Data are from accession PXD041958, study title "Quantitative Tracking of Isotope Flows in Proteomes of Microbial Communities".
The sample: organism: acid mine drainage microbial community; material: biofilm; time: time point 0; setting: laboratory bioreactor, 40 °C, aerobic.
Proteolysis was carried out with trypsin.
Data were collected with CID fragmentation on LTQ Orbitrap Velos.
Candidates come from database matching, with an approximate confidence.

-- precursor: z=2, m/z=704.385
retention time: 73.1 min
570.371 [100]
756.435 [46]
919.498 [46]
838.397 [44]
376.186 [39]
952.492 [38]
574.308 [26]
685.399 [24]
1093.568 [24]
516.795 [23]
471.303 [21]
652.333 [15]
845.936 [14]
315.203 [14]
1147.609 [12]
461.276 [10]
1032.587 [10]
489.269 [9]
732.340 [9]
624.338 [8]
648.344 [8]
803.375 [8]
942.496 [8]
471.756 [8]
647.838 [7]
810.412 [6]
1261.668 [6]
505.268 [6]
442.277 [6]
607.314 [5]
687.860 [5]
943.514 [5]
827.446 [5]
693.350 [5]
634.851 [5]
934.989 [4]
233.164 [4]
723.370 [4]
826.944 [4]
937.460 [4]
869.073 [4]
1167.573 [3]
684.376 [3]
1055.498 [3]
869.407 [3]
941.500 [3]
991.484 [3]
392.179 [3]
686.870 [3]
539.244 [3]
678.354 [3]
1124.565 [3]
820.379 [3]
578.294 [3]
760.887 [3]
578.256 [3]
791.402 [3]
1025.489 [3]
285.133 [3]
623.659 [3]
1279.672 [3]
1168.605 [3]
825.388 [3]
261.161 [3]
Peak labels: y3 +PAK at 315.203, y4 +R at 471.303, y5 +V at 570.371, y6 +N(+0.98) at 685.399, y7 +A at 756.435, y8 +Y at 919.498, y9 +L at 1032.587, y9^2 at 516.795, y10 +D at 1147.609, y10^2 at 574.308, y11^2 +F at 647.838, b2 +LF at 261.161, b3 +D at 376.186, b4 +L at 489.269, b5 +Y at 652.333, b6 +A at 723.370, b7 +N(+0.98) at 838.397, b8 +V at 937.460, b9 +R at 1093.568, b7-18 at 820.379, a2 at 233.164, a4 at 461.276, a5 at 624.338, internal DLY at 392.179, y11^2 M+1 at 648.344
Possible sequences:
* LFDLYAN(+0.98)VRPAK: confident
Chemical formula: C66H102N16O18 | Monoisotopic mass: 1406.7558 Da | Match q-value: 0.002 | Residues whose order the peaks leave open: P10-K12